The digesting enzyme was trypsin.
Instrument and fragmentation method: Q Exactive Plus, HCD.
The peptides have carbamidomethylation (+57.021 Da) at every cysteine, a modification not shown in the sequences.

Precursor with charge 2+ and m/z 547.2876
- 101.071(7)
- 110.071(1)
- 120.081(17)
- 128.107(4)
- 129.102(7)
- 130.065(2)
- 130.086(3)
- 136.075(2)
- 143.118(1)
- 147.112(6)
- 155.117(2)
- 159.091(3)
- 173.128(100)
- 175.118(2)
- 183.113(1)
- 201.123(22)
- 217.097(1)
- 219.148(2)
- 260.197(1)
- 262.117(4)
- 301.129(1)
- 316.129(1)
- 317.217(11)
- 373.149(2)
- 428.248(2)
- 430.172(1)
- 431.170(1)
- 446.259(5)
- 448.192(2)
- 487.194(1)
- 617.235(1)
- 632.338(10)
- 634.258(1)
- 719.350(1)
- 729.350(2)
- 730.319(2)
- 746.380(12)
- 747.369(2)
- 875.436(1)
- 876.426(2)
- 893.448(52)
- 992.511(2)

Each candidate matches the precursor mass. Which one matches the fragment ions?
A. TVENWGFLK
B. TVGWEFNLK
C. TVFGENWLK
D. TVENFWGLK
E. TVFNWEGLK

E, TVFNWEGLK. b and y ions matched in the spectrum: 5 for A, 5 for B, 6 for C, 6 for D and 9 for E.

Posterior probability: 0.99
Fragment annotation: {"immonium F": 120.081, "y1-H2O": 129.102, "y1-NH3": 130.086, "y1": 147.112, "immonium W": 159.091, "a2": 173.128, "b2-H2O": 183.113, "b2": 201.123, "y2": 260.197, "int FN": 262.117, "int NW": 301.129, "int WE": 316.129, "y3": 317.217, "int WEG": 373.149, "y4-H2O": 428.248, "int NWE": 430.172, "y4": 446.259, "int NWEG": 487.194, "y5": 632.338, "y6-NH3": 729.350, "y6": 746.380, "y7-H2O": 875.436, "y7-NH3": 876.426, "y7": 893.448, "y8": 992.511}